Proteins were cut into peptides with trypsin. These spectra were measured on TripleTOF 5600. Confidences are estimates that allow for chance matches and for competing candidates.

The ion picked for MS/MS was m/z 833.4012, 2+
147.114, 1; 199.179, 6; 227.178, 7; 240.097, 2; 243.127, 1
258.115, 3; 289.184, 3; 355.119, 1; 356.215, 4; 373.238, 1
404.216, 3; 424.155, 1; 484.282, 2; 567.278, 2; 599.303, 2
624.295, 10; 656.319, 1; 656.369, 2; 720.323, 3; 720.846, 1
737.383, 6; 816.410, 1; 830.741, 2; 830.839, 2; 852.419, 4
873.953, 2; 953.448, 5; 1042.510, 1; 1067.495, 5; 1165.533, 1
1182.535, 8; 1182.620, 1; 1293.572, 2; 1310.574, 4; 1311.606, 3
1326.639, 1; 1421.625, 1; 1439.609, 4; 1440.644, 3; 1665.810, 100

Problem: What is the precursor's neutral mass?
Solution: 1664.788 Da; that is (m/z − 1.00728) times 2.

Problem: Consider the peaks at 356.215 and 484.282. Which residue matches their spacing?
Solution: The distance between the peaks is 128.067, which fits the residue mass of glutamine (Q), 128.059.

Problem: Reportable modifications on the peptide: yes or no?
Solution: No, there is none to report.

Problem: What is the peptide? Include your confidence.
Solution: LLEQDNTDLGYDAAK
Certainty: near certain

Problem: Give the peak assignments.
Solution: 147.114 (y1), 289.184 (y3), 404.216 (y4), 567.278 (y5), 624.295 (y6), 737.383 (y7), 852.419 (y8), 953.448 (y9), 1067.495 (y10), 1182.535 (y11), 1310.574 (y12), 1439.609 (y13), 720.323 (y13(2+)), 227.178 (b2), 356.215 (b3), 484.282 (b4), 599.303 (b5), 1042.510 (b9), 1293.572 (y12-NH3), 1421.625 (y13-H2O), 199.179 (a2)

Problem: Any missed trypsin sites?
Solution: No missed cleavages.